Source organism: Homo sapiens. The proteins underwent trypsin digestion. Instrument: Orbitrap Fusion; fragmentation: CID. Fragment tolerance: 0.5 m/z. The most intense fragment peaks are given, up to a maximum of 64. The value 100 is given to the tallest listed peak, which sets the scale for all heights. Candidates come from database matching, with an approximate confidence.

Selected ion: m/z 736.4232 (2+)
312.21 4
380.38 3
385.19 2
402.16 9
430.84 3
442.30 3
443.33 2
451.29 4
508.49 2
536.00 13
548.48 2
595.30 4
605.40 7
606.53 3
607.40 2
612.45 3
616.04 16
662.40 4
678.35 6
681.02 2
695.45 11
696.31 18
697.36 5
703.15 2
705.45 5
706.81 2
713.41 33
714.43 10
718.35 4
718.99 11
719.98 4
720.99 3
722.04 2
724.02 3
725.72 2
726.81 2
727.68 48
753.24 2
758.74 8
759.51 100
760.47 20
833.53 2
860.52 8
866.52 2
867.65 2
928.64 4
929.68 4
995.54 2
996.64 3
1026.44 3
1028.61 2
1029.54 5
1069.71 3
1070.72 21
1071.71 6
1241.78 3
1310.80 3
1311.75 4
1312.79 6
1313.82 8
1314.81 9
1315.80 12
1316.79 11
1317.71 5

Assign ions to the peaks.
759.51,y(5)
727.68,precursor-18^2
713.41,b(6)
1070.72,y(8)
760.47,y(5) iso1
696.31,b(6)-17
616.04,y(9)^2
536.00,y(8)^2
695.45,b(6)-18
714.43,b(6) iso1
402.16,b(3)
860.52,y(6)
605.40,y(3)
1071.71,y(8) iso1
697.36,b(6)-17 iso1
451.29,y(1)
595.30,b(5)-17
662.40,y(4)
606.53,y(3) iso1
612.45,b(5)
430.84,y(6)^2
380.38,y(5)^2
385.19,b(3)-17
508.49,y(2)

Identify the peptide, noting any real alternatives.
#1 QLC[Carbamidomethyl]PLTPGPGK[TMTpro] (confidence 99%)